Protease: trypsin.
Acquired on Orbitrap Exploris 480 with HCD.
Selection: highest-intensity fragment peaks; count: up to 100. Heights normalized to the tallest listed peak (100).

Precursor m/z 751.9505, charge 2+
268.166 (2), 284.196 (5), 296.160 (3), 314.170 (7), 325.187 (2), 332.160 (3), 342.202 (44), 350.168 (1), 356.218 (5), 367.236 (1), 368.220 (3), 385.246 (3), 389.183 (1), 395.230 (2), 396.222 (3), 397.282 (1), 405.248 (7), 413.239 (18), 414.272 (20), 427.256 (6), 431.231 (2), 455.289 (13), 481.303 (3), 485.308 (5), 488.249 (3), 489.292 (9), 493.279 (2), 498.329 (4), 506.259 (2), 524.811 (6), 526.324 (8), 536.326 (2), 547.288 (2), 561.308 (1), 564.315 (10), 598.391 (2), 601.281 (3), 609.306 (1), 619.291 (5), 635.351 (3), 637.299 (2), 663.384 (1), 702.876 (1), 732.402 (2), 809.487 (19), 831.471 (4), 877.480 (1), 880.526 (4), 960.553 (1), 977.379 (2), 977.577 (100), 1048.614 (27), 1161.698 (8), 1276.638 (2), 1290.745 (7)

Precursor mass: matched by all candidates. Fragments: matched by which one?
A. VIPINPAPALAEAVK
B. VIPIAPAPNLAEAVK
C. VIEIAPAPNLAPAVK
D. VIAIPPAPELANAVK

C

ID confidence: almost certain
Peak identities: [(268.17, "PAV internal"), (296.16, "EIA-H2O internal"), (314.17, "EIA internal"), (325.19, "PNL internal"), (342.20, "b3"), (356.22, "IEI internal"), (396.22, "APNL internal"), (405.25, "y8++"), (414.27, "y4"), (427.26, "IEIA internal"), (455.29, "b4"), (485.31, "y5"), (489.29, "y10++"), (493.28, "PAPNL internal"), (498.33, "a5"), (524.81, "y11++"), (526.32, "b5"), (564.32, "PAPNLA internal"), (598.39, "y6"), (809.49, "y8"), (880.53, "y9"), (960.55, "y10-NH3"), (977.58, "y10"), (1048.61, "y11"), (1161.70, "y12"), (1290.75, "y13")]